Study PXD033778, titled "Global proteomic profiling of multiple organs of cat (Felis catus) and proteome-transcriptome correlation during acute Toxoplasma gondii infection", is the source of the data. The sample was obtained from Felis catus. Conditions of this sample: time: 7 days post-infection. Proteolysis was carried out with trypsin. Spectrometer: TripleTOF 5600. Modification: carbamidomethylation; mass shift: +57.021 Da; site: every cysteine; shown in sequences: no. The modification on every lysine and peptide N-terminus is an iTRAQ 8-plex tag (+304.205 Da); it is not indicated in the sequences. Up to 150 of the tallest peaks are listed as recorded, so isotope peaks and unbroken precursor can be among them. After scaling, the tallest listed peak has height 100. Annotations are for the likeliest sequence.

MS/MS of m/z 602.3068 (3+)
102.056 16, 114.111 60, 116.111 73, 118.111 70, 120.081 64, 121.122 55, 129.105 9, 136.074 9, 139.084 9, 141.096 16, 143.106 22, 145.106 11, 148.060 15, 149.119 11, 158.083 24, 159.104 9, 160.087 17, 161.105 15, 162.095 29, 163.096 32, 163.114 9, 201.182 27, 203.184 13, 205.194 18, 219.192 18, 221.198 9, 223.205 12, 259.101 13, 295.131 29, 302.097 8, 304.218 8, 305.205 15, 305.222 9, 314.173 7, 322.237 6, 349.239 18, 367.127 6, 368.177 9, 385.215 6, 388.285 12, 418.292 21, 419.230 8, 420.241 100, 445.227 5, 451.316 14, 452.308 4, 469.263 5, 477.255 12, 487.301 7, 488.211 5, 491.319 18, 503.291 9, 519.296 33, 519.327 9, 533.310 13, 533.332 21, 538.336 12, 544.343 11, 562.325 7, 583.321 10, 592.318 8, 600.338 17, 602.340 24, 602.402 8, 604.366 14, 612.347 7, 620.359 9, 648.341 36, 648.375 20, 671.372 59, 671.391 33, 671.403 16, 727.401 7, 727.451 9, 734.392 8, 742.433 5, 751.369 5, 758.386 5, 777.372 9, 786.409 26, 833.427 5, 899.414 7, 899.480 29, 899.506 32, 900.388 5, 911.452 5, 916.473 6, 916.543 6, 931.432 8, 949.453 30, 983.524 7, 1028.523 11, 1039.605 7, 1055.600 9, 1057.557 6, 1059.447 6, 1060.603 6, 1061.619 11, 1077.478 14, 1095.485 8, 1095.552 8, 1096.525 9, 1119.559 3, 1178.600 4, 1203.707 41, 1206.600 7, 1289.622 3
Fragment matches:
* 148.060 = y1 +E
* 295.131 = y2 +F
* 1028.523 = y6
* 420.241 = b1 +D
* 648.341 = b3 +VE
* 949.453 = b6 +EGD
* 477.255 = y5-H2O^2+
* 931.432 = b6-H2O
* 491.319 = a2
* 620.359 = a3
* 102.056 = imm(E)
* 114.111 = tag reporter
* 116.111 = tag reporter
* 118.111 = tag reporter
* 121.122 = tag reporter
Best candidate: DVEEGDEKFE
Confidence: very high
Elemental formula: C64[13C]14H121N17[15N]2O29
Monoisotopic mass: 1803.8988 Da
Error: -0.1 ppm
Share of listed intensity explained: 31%
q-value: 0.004
Residues the ladder does not order: V2-E3, G5-D6, E7-K8